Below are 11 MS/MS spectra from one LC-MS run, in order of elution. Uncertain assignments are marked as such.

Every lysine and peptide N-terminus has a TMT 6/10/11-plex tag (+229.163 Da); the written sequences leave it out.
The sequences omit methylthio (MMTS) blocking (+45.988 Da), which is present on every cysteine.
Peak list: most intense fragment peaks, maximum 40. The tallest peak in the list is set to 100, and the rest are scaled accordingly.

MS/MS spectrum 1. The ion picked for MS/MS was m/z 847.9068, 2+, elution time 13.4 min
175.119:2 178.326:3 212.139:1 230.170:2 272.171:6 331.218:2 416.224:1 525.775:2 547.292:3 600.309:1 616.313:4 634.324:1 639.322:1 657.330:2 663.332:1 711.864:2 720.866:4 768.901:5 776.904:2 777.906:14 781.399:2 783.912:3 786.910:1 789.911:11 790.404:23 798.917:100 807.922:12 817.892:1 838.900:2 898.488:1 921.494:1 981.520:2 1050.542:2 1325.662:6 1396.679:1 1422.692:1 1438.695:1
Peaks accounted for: y1 (175.12), y2 (272.17), y4 (416.22), y6 (600.31), y7 (657.33), y10 (981.52), b1 (331.22), b3 (547.29), y7-H2O (639.32), y11-H3PO4 (1050.54), y11-H3PO4²⁺ (525.78), b4-H3PO4 (616.31), b12-H3PO4 (1325.66), b12-H3PO4²⁺ (663.33), b13-H3PO4²⁺ (711.86), p-H3PO4²⁺ (798.92), p-H2O²⁺ (838.90), cleaved tag (230.17)
ID: TSES[Phospho]PARGPSGSPR [secure, 98%]
Precursor mass error: +0.2 ppm
Intensity explained: 61%
Source protein: Cytoplasmic dynein 1 light intermediate chain 2 (Dync1li2, Q6PDL0)
Position in protein: 380-393
Observed mass: 1693.799 Da

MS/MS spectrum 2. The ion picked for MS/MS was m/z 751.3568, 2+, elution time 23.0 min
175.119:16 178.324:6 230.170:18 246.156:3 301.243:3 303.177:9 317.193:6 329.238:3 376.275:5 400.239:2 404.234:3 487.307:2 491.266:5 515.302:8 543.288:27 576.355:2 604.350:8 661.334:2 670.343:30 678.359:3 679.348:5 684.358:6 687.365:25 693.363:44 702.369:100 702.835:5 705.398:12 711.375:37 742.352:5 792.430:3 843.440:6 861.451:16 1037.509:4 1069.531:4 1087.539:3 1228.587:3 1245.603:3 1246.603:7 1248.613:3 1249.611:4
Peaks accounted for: y1 (175.12), y2 (246.16), y3 (317.19), y5 (543.29), b2 (404.23), b3 (491.27), b4 (604.35), b5 (705.40), b6 (792.43), b7-H3PO4 (861.45), b9-H3PO4 (1087.54), a4 (576.36), p-H3PO4²⁺ (702.37), p-H2O²⁺ (742.35), cleaved tag (230.17)
ID: SSSLTSS[Phospho]PEAAR [secure, 98%]
Precursor mass error: -2.2 ppm
Intensity explained: 50%
Observed mass: 1500.699 Da

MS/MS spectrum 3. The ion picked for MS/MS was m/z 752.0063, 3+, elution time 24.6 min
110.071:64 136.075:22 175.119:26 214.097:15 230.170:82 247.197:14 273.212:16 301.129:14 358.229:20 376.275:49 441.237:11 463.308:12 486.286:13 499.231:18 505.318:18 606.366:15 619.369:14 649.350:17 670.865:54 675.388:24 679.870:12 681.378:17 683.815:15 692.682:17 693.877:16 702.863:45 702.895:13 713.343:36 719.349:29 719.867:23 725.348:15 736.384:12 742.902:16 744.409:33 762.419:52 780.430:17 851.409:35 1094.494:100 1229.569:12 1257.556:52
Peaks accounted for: y1 (376.28), y2 (505.32), y3 (606.37), y6²⁺ (499.23), b1 (358.23), b2 (486.29), b3 (649.35), b4 (736.38), b5 (851.41), b7 (1094.49), b8 (1257.56), y4-H3PO4 (675.39), y5-H3PO4 (762.42), a8 (1229.57), p-H3PO4³⁺ (719.35), internal-YH (301.13), imm. H (110.07), imm. Y (136.08), cleaved tag (230.17)
ID: QQYSDQDYHSS[Phospho]TEK [probable, 90%] or QQYSDQDYHS[Phospho]STEK [outside chance, 5%]
Too few site-determining ions to place the modification firmly.
Precursor mass error: -1.0 ppm
Intensity explained: 60%
Source protein: Tight junction protein 2 (Tjp2, Q9Z0U1)
Position in protein: 401-414
Observed mass: 2252.997 Da

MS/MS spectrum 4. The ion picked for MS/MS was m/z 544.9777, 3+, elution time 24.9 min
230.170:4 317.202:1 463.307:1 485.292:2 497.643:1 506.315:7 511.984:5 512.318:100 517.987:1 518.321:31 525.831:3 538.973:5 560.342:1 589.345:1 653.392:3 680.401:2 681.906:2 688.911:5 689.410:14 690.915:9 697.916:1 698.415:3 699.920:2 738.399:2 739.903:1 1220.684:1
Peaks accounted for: y2 (463.31), y5²⁺ (525.83), b1 (317.20), y6-H3PO4²⁺ (560.34), b3-H3PO4 (485.29), p-H3PO4³⁺ (512.32), p-H2O³⁺ (538.97), cleaved tag (230.17)
ID: SVS[Phospho]KTESK [probable, 95%]
Precursor mass error: +0.5 ppm
Intensity explained: 56%
Source protein: PGC-1 and ERR-induced regulator in muscle protein 1 (Perm1, Q149B8)
Position in protein: 441-448
Observed mass: 1631.911 Da

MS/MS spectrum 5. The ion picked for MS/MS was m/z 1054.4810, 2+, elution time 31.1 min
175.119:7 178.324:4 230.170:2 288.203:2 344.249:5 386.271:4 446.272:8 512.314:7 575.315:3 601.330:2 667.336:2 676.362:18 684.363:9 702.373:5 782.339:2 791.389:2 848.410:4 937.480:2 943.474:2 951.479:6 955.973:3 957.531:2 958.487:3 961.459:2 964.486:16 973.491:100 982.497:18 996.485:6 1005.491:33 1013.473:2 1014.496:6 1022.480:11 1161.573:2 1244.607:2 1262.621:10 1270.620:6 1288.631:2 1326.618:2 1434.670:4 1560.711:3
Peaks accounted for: y1 (175.12), y2 (288.20), y4 (446.27), y5 (575.32), y6 (676.36), y7 (791.39), y12 (1326.62), b1 (386.27), b5 (782.34), y9-CH4SO (961.46), y11-CH4SO (1161.57), y12-CH4SO (1262.62), y14-CH4SO (1434.67), b3-H3PO4 (512.31), b5-H3PO4 (684.36), p-H3PO4²⁺ (1005.49), p-CH4SO²⁺ (1022.48), cleaved tag (230.17)
ID: RGS[Phospho]GDTSISM[Oxidation]DTEASIR [secure, 98%]
Precursor mass error: +0.9 ppm
Intensity explained: 39%
Source protein: Leucine-rich repeat flightless-interacting protein 1 (Lrrfip1, Q3UZ39)
Position in protein: 86-102
Observed mass: 2106.947 Da

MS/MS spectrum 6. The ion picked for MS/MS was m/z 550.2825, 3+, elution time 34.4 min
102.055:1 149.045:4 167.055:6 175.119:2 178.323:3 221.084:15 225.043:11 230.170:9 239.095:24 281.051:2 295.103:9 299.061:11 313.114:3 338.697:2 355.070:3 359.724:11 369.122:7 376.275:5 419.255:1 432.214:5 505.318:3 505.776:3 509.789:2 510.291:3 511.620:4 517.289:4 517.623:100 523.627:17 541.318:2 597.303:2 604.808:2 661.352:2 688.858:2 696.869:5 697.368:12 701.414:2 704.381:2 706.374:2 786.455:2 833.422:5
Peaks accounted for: y1 (376.28), y2 (505.32), y4²⁺ (359.72), y6²⁺ (505.78), y4-NH3 (701.41), y8-H3PO4²⁺ (604.81), b3-H3PO4 (541.32), b4-H3PO4 (704.38), b5-H3PO4 (833.42), p-H3PO4³⁺ (517.62), imm. E (102.06), cleaved tag (230.17)
ID: IES[Phospho]YEGREK [secure, 99%]
Precursor mass error: -1.1 ppm
Intensity explained: 47%
Source protein: STARD3 N-terminal-like protein (Stard3nl, Q9DCI3)
Position in protein: 37-45
Observed mass: 1647.826 Da

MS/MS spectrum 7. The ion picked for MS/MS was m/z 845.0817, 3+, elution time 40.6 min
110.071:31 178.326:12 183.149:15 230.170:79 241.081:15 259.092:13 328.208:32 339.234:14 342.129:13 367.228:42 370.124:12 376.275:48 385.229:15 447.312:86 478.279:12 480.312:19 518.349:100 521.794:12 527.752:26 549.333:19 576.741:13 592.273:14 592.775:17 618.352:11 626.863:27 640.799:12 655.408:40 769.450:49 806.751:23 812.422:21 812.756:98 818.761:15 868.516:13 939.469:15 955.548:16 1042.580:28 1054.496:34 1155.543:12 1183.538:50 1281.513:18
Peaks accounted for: y1 (376.28), y2 (447.31), y3 (518.35), y4 (655.41), y4²⁺ (328.21), y5 (769.45), y5²⁺ (385.23), y6 (868.52), y7 (955.55), y7²⁺ (478.28), y8 (1042.58), y8²⁺ (521.79), y10²⁺ (626.86), b1 (367.23), b2 (480.31), b8²⁺ (576.74), b9 (1281.51), y10-NH3²⁺ (618.35), b3-H3PO4 (549.33), b7-H3PO4 (939.47), b8-H3PO4 (1054.50), b8-H3PO4²⁺ (527.75), b9-H3PO4 (1183.54), b9-H3PO4²⁺ (592.27), b10-H3PO4²⁺ (640.80), a1 (339.23), p-H3PO4³⁺ (812.42), internal-DEP (342.13), imm. H (110.07), cleaved tag (230.17), b9-H3PO4²⁺ isotope (592.78)
ID: HLS[Phospho]STSDDEPLSSVNHAAK [uncertain, 40%] or HLSS[Phospho]TSDDEPLSSVNHAAK [outside chance, 30%] or HLSSTS[Phospho]DDEPLSSVNHAAK [outside chance, 15%] or HLSST[Phospho]SDDEPLSSVNHAAK [outside chance, 15%]
Too few site-determining ions to place the modification firmly.
Source protein: Cap-specific mRNA (nucleoside-2'-O-)-methyltransferase 1 (Cmtr1, Q9DBC3)
Position in protein: 25-43
Observed mass: 2532.223 Da

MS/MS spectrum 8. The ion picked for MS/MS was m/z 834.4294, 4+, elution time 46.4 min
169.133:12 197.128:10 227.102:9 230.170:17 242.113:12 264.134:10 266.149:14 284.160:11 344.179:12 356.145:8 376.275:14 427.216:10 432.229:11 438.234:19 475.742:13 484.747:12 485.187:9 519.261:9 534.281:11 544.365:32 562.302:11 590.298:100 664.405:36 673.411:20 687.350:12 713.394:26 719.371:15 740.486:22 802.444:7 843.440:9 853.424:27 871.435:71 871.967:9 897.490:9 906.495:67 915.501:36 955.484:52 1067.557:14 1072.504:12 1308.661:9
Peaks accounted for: y1 (376.28), y3 (544.37), y5 (740.49), y11²⁺ (713.39), y15²⁺ (955.48), b2 (432.23), b3 (519.26), b4 (590.30), b5 (687.35), b7 (871.44), b9 (1067.56), y11-H3PO4²⁺ (664.41), y15-H3PO4²⁺ (906.50), b7-H2O (853.42), b12-H2O (1308.66), a4 (562.30), a7 (843.44), internal-PV-CO (169.13), internal-PV (197.13), internal-PE (227.10), internal-APP (266.15), internal-SPV (284.16), internal-PEE (356.15), internal-TVPE (427.22), internal-PEEE (485.19), cleaved tag (230.17)
ID: SDSAPPSPVSATVPEEEPPAPRS[Phospho]PVPAK [probable, 90%]
Precursor mass error: -0.4 ppm
Intensity explained: 76%
Source protein: Junctophilin-2 (Jph2, Q9ET78)
Position in protein: 591-618
Observed mass: 3333.688 Da

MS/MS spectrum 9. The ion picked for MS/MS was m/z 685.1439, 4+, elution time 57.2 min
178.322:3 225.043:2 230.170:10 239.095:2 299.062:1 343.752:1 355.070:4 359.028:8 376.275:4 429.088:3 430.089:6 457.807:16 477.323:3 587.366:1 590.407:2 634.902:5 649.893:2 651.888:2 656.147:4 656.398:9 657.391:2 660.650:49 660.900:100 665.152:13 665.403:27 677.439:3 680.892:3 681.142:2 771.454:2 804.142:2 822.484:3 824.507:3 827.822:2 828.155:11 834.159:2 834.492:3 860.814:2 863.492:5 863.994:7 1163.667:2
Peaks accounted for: y1 (376.28), y2 (477.32), y3 (590.41), y4 (677.44), y5 (824.51), y7²⁺ (634.90), b2²⁺ (343.75), b4²⁺ (457.81), b7²⁺ (587.37), b8²⁺ (651.89), y12-H3PO4²⁺ (863.49), p-H3PO4⁴⁺ (660.65), p-NH3⁴⁺ (680.89), cleaved tag (230.17), p-H3PO4⁴⁺ isotope (660.90), p-NH3⁴⁺ isotope (681.14), y12-H3PO4²⁺ isotope (863.99)
ID: VKIDTSAES[Phospho]SKFSLTK [probable, 90%] or VKIDTSAESS[Phospho]KFSLTK [outside chance, 5%]
Too few site-determining ions to place the modification firmly.
Precursor mass error: -0.8 ppm
Intensity explained: 66%
Source protein: Titin (Ttn, A2ASS6)
Position in protein: 20039-20054
Observed mass: 2736.546 Da

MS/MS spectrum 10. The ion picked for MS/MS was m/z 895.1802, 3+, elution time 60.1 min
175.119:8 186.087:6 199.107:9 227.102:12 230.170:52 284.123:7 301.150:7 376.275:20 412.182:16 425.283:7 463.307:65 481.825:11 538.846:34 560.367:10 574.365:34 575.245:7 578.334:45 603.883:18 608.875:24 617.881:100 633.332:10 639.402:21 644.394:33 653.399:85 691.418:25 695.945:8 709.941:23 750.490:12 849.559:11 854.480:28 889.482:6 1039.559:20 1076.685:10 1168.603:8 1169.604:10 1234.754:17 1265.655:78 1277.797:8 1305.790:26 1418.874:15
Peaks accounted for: y1 (376.28), y2 (463.31), y3 (578.33), y4 (691.42), y5 (854.48), y7 (1039.56), y8 (1168.60), y9 (1265.66), y9²⁺ (633.33), b2 (750.49), b3 (849.56), b3²⁺ (425.28), b4²⁺ (481.83), b5 (1076.69), b5²⁺ (538.85), b6²⁺ (574.37), b7 (1234.75), b7²⁺ (617.88), b8 (1305.79), b8²⁺ (653.40), b9 (1418.87), b9²⁺ (709.94), b7-H2O²⁺ (608.88), b8-H2O²⁺ (644.39), a8 (1277.80), internal-NA (186.09), internal-PE-CO (199.11), internal-PE (227.10), internal-PEG (284.12), internal-PEGQ (412.18), internal-PEGQY (575.25), cleaved tag (230.17), y8 isotope (1169.60)
ID: YKVLNASAIPEGQYIDSK [secure, 99%]
Precursor mass error: -0.5 ppm
Intensity explained: 92%
Source protein: Myosin-2 (Myh2, G3UW82)
Position in protein: 729-746
Observed mass: 2682.519 Da

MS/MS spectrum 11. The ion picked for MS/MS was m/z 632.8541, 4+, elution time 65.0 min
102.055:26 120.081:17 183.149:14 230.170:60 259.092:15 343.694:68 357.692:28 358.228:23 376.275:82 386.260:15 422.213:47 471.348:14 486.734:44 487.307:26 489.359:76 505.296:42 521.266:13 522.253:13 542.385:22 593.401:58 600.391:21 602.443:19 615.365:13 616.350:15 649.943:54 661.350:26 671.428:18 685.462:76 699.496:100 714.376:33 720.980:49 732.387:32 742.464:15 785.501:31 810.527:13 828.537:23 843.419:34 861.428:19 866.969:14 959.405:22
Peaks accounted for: y1 (376.28), y2 (489.36), y3 (602.44), y4 (699.50), y5 (828.54), y6²⁺ (593.40), y7²⁺ (649.94), y8²⁺ (685.46), y9²⁺ (720.98), y10²⁺ (785.50), b1 (358.23), b2 (505.30), b6 (959.41), y2-H2O (471.35), y5-H2O (810.53), b4-H3PO4 (661.35), b5-H3PO4 (732.39), b6-H3PO4 (861.43), internal-EE (259.09), internal-KE (487.31), internal-ALK (542.39), internal-LKE (600.39), internal-ALKE (671.43), imm. E (102.06), imm. F (120.08), cleaved tag (230.17)
ID: QFS[Phospho]SAEEAALKEPIIK [uncertain, 55%] or QFSS[Phospho]AEEAALKEPIIK [uncertain, 45%]
Too few site-determining ions to place the modification firmly.
Source protein: Methylcrotonoyl-CoA carboxylase beta chain, mitochondrial (Mccc2, Q3ULD5)
Position in protein: 496-511
Observed mass: 2527.387 Da

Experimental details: The sample was obtained from Mus musculus. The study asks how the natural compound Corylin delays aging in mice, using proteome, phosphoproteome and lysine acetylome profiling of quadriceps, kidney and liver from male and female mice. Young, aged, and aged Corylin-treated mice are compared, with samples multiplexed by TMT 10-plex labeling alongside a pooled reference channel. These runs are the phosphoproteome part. Recorded for this sample: strain: C57BL/6J; material: quadriceps muscle; extract: TiO2 phosphopeptide enrichment (acetyl-lysine flow-through); sex: female; mixed groups: young, aged, aged + Corylin, pooled reference. Proteolysis: trypsin. The mass spectrometer used for acquisition was Orbitrap Fusion Lumos.